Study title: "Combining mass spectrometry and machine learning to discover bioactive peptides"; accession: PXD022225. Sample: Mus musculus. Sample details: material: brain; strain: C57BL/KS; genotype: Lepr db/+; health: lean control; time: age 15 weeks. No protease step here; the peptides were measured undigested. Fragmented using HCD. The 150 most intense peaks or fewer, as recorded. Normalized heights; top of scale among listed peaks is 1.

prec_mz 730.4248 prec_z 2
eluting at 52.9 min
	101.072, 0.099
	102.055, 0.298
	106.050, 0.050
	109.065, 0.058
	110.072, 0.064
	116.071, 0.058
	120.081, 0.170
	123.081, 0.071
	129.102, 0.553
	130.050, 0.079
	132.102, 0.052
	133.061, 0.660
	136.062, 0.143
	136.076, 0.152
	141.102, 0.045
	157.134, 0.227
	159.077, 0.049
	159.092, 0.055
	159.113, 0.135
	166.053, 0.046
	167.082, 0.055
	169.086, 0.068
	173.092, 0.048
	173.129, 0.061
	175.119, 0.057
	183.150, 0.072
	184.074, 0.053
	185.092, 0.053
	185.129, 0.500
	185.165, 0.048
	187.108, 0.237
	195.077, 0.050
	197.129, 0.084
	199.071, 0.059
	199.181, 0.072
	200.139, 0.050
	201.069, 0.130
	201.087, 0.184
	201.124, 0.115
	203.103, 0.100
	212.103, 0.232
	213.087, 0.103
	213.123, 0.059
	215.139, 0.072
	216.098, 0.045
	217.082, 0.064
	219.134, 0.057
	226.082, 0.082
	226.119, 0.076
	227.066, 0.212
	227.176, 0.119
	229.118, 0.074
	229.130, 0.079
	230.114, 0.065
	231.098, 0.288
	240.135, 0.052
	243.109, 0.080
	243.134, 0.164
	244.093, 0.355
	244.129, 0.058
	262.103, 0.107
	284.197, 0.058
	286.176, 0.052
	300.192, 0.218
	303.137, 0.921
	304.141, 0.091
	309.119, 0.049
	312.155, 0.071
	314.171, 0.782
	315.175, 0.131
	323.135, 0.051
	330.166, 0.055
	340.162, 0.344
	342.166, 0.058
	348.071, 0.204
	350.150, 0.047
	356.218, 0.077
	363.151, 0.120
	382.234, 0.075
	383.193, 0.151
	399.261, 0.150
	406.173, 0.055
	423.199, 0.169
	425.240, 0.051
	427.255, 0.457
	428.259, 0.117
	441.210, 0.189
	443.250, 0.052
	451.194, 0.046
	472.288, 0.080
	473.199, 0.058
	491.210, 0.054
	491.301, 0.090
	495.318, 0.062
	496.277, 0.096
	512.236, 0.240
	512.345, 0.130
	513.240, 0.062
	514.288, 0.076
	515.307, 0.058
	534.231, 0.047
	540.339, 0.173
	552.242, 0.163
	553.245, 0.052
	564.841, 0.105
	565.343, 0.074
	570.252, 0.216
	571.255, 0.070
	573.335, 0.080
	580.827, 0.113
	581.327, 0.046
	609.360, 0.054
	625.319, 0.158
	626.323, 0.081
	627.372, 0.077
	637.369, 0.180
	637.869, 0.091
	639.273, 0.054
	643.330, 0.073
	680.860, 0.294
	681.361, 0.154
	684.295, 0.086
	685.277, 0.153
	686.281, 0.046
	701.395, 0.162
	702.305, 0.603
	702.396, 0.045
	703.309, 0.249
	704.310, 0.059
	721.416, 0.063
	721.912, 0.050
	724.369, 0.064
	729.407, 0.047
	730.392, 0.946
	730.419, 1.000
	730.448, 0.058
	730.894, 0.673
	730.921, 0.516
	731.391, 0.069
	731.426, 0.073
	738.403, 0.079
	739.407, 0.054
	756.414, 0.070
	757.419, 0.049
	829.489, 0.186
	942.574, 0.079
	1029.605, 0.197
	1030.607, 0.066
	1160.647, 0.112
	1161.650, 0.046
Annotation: {"175.119": "y1", "472.288": "y4", "573.335": "y5", "701.395": "y6", "829.489": "y7", "942.574": "y8", "1029.605": "y9", "515.307": "y9^2", "1160.647": "y10", "580.827": "y10^2", "637.369": "y11^2", "187.108": "b2", "300.192": "b3", "159.113": "a2", "721.416": "precursor-18^2", "730.419": "precursor^2", "101.072": "imm Q", "581.327": "y10^2 iso1", "637.869": "y11^2 iso1", "702.396": "y6 iso1", "721.912": "precursor-18^2 iso1", "730.921": "precursor^2 iso1", "731.426": "precursor^2 iso2", "1030.607": "y9 iso1", "1161.650": "y10 iso1"}
Plausible peptides:
1) SVLMSLKQTPLSR (confidence 90%)
PTMs: none
Chemical formula: C63H114N18O19S
Theoretical neutral mass: 1458.8228 Da
Protein: Clathrin light chain B (Cltb, Q6IRU5)
Organism: Mus musculus